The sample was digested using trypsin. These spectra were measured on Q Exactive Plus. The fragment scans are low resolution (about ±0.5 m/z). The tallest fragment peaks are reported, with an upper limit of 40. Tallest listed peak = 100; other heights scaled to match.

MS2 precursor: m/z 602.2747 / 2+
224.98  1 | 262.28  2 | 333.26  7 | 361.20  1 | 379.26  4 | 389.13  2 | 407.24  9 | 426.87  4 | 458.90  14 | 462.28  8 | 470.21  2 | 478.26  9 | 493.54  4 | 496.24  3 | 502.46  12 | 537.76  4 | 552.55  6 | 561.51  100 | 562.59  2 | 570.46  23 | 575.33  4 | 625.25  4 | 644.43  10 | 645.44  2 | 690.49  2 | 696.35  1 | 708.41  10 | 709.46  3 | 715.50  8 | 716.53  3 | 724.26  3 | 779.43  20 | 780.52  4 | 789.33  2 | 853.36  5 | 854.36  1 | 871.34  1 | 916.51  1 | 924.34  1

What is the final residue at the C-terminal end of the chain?
Residue: arginine (R).

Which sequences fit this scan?
* EASHAM(+15.99)VEASR [high, 99%]

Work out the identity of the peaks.
262.28 = y2, 333.26 = y3, 407.24 = b4-H2O, 458.90 = y8(2+), 462.28 = y4, 478.26 = b5-H2O, 496.24 = b5, 502.46 = y9(2+), 537.76 = y10(2+), 561.51 = y5, 562.59 = y5 13C, 625.25 = b6-H2O, 708.41 = y6, 709.46 = y6 13C, 779.43 = y7, 780.52 = y7 13C, 853.36 = b8-H2O

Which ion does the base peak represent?
What appears at m/z 561.51 is y5, namely the last 5 residues (VEASR), charge 1+.

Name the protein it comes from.
Methyl-accepting chemotaxis protein McpC (mcpC, P54576), residues 540 to 550.

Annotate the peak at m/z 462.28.
The ion at m/z 462.28 is y4, corresponding to the last 4 residues (EASR), charge 1+.

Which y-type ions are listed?
y2, y3, y4, y5, y6, y7, y8, y9 and y10.